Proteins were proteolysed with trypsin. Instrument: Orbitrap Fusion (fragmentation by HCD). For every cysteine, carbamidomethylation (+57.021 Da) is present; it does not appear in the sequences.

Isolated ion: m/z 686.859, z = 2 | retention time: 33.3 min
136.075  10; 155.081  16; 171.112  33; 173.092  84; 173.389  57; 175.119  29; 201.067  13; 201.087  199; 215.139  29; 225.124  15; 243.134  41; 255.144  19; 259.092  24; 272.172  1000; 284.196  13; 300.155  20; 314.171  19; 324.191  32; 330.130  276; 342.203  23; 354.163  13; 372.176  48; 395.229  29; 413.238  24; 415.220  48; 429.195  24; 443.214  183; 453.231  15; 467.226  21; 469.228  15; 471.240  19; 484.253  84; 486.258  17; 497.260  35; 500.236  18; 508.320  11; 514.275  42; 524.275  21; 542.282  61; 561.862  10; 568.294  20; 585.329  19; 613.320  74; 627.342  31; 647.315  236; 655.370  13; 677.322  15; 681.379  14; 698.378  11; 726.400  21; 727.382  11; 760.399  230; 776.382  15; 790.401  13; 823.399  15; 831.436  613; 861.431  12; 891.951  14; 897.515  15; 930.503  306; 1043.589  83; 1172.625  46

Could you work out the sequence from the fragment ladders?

The precursor at m/z 686.859 with charge 2+ has a neutral mass of 1371.703 Da.

y ladder, read from the C-terminal end, beginning with water plus a proton (19.018):
y1 175.119: +156.101 = R
y2 272.172: +97.053 = P
y4 484.253: +212.081 = a gap that could be D + P
y5 647.315: +163.062 = Y
y6 760.399: +113.084 = L/I
y7 831.436: +71.037 = A
y8 930.503: +99.067 = V
y9 1043.589: +113.086 = L/I
y10 1172.625: +129.036 = E
The gap from the last y ion to the whole peptide (MH+) is 200.09, which corresponds to a gap that could be A + E

The b ladder begins at 1.007 (a proton) and is read from the N-terminus:
b2 201.087: +200.080 = a gap that could be A + E
b3 330.130: +129.043 = E
b4 443.214: +113.084 = L/I
b5 542.282: +99.068 = V
b6 613.320: +71.038 = A
b7 726.400: +113.080 = L/I

These steps get as far as [200.080]ELVALY[212.081]PR, leaving the gaps open. Mass does not tell L from I, so L stands for either.

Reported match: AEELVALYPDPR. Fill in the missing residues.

200.080 Da is AE, whose residues add up to 200.080.
212.081 Da is PD, whose residues add up to 212.080.
Its calculated mass is 1371.703 Da, and the precursor gives 1371.703.

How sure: 99%
Ions assigned: 136.08 imm(Y), 171.11 internal VA, 173.09 a2, 175.12 y1, 201.09 b2, 215.14 internal EL-CO, 225.12 internal EL-H2O, 243.13 internal EL, 255.14 y2-NH3, 259.09 internal EE, 272.17 y2, 284.20 internal LVA, 324.19 internal ELV-H2O, 330.13 b3, 342.20 internal ELV, 354.16 internal EEL-H2O, 372.18 internal EEL, 413.24 internal ELVA, 415.22 a4, 443.21 b4, 467.23 y4-NH3, 484.25 y4, 524.28 b5-H2O, 542.28 b5, 585.33 a6, 613.32 b6, 647.32 y5, 726.40 b7, 760.40 y6, 831.44 y7, 930.50 y8, 1043.59 y9, 1172.63 y10